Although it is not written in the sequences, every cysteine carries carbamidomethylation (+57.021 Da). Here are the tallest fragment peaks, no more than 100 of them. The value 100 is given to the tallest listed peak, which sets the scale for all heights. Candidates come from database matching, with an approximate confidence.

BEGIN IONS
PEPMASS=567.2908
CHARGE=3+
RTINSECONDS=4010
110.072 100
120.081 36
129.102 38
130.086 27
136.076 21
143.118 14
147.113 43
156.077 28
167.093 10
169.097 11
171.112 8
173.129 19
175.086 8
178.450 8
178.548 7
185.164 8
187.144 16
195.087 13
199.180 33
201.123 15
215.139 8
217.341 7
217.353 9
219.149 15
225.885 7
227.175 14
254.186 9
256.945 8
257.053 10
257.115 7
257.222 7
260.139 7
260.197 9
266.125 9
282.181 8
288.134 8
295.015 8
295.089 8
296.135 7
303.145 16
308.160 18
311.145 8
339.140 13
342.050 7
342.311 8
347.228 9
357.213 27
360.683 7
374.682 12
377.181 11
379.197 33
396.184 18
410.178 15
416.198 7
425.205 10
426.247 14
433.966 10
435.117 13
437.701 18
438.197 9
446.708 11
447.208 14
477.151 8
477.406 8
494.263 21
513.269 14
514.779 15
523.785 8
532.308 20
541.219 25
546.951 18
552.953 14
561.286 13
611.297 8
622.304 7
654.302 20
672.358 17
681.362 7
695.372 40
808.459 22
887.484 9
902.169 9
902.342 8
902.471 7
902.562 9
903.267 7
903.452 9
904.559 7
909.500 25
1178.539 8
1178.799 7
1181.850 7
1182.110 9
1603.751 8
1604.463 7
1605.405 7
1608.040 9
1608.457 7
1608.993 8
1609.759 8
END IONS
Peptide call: [+43.0058]-TGHAMLHTLYGQSLK, fairly confident
PTMs: carbamylation on the N-terminus | Error: -0.4 ppm | Matched intensity: 39% | Bond coverage: 11 of 14 | Protein: Succinate dehydrogenase [ubiquinone] flavoprotein subunit, mitochondrial (A0A0F7SV99) | Residues: 186-200 | Organism: Phaffia rhodozyma | Precursor neutral mass: 1698.851 Da | Residues whose order the peaks leave open: T1-H3, G11-Q12
Ion assignments: 110.072 immonium H; 147.113 y1; 695.372 y6; 129.102 y1-H2O; 130.086 y1-NH3; 541.219 b5; 909.500 y8; 808.459 y7; 136.076 immonium Y; 532.308 y5; 654.302 b6; 396.184 b7++; 437.701 b8-H2O++; 672.358 y12-H2O++; 410.178 b4; 514.779 y9-H2O++; 561.286 p-H2O+++; 339.140 b3; 446.708 b8++; 266.125 int GHA; 347.228 y3; 260.197 y2; 523.785 y9++; 311.145 a3; 681.362 y12++

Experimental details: Biological source: Phaffia rhodozyma. Conditions of this sample: strain: CBS 6938; material: cells; time: 12 h culture; extract: K-ε-GG ubiquitin remnant peptide enrichment. Digestion of the proteins employed trypsin. Precursors were fragmented using HCD; instrument: Q Exactive HF-X.